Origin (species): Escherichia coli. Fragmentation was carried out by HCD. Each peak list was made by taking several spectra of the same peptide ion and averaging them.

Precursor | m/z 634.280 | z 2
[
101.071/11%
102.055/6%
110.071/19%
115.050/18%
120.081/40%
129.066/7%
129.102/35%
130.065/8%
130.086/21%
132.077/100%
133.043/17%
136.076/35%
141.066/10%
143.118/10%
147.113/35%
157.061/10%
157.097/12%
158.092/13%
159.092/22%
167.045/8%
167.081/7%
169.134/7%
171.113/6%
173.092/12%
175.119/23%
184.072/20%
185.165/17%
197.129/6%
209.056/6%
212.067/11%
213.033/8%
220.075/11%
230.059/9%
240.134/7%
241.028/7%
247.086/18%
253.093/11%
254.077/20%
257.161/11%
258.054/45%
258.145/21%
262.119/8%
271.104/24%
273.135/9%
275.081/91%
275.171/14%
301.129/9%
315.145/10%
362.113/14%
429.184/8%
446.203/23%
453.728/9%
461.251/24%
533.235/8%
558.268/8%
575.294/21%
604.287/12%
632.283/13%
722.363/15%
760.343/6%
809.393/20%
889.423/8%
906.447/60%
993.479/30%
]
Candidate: NC[Carbamidomethyl]SPSFNWQK, probability 0.99
Intensity explained: 58%
Backbone bonds with an ion: 8 of 9
Protein match: Isocitrate lyase (aceA, P0A9G6)
Protein's organism: Escherichia coli
Order not fixed by the main ion series: N1-C2
Fragment annotation:
[
101.071/11% [imm Q]
102.055/6% [?]
110.071/19% [?]
115.050/18% [?]
120.081/40% [imm F]
129.066/7% [?]
129.102/35% [y1-H2O]
130.065/8% [?]
130.086/21% [y1-NH3]
132.077/100% [?]
133.043/17% [imm C(cam)]
136.076/35% [?]
141.066/10% [?]
143.118/10% [?]
147.113/35% [y1]
157.061/10% [?]
157.097/12% [?]
158.092/13% [?]
159.092/22% [imm W]
167.045/8% [?]
167.081/7% [?]
169.134/7% [?]
171.113/6% [?]
173.092/12% [?]
175.119/23% [?]
184.072/20% [?]
185.165/17% [?]
197.129/6% [?]
209.056/6% [?]
212.067/11% [?]
213.033/8% [?]
220.075/11% [?]
230.059/9% [?]
240.134/7% [?]
241.028/7% [?]
247.086/18% [a2]
253.093/11% [?]
254.077/20% [?]
257.161/11% [y2-H2O]
258.054/45% [b2-NH3]
258.145/21% [y2-NH3]
262.119/8% [FN internal]
271.104/24% [?]
273.135/9% [NW-CO internal]
275.081/91% [b2]
275.171/14% [y2]
301.129/9% [NW internal]
315.145/10% [WQ internal]
362.113/14% [b3]
429.184/8% [NWQ internal]
446.203/23% [PSFN internal]
453.728/9% [y7(2+)]
461.251/24% [y3]
533.235/8% [?]
558.268/8% [y4-NH3]
575.294/21% [y4]
604.287/12% [?]
632.283/13% [PSFNW internal]
722.363/15% [y5]
760.343/6% [PSFNWQ internal]
809.393/20% [y6]
889.423/8% [y7-NH3]
906.447/60% [y7]
993.479/30% [y8]
]